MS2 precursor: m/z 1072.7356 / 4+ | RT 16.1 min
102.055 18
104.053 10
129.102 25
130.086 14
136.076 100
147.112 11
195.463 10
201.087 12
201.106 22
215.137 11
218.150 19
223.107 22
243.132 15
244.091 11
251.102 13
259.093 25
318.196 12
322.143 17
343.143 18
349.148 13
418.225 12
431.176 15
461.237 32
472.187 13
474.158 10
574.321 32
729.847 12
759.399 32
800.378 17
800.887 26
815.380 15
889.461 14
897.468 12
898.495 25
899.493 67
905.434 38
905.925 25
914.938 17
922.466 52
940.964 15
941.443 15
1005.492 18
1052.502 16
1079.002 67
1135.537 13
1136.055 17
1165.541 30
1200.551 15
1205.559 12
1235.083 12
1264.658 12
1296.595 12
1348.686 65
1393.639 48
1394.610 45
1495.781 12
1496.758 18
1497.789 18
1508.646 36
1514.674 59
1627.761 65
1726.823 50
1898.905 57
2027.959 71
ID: KEFEELIDSNHDGIVTAEELESYMDPMNEYNALNEAK, probability 99%
Chemical formula: C184H279N45O69S2 | Precursor mass error: -0.3 ppm | Matched intensity: 71% | Bonds covered: 20 of 36 | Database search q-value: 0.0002 | Neutral mass: 4286.913 Da | Order not shown by the fragments: K1-I7, D8-N10, H11-G13, T16-A17, S22-M24, N28-E29, N31-A32, N34-E35
Assigned peaks:
147.11 → y_1
218.15 → y_2
461.24 → y_4
574.32 → y_5
759.40 → y_7
922.47 → y_8
1165.54 → y_10
1296.60 → y_11
1393.64 → y_12
1508.65 → y_13
889.46 → b_7
1205.56 → b_10
1514.67 → b_13
1627.76 → b_14
1726.82 → b_15
1898.91 → b_17
2027.96 → b_18
1079.00 → b_19²⁺
1135.54 → b_20²⁺
800.38 → b_21³⁺
129.10 → y_1-H2O
130.09 → y_1-NH3
905.43 → y_8-NH3
905.93 → b_16-NH3²⁺
940.96 → b_17-H2O²⁺
941.44 → b_17-NH3²⁺
1005.49 → b_18-H2O²⁺
1235.08 → b_22-NH3²⁺
201.09 → int(AE)
215.14 → int(EL-CO)
223.11 → int(SY-CO)
243.13 → int(EL)
244.09 → int(NE)
251.10 → int(SY)
259.09 → int(EE)
343.14 → int(PMN)
349.15 → int(YNA)
431.18 → int(TAEE)
472.19 → int(PMNE)
102.06 → immonium E
104.05 → immonium M
136.08 → immonium Y

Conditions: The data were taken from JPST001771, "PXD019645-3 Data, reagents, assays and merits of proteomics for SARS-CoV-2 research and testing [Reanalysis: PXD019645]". Proteolysis was carried out with trypsin. Note that the instrument was Orbitrap Fusion Lumos.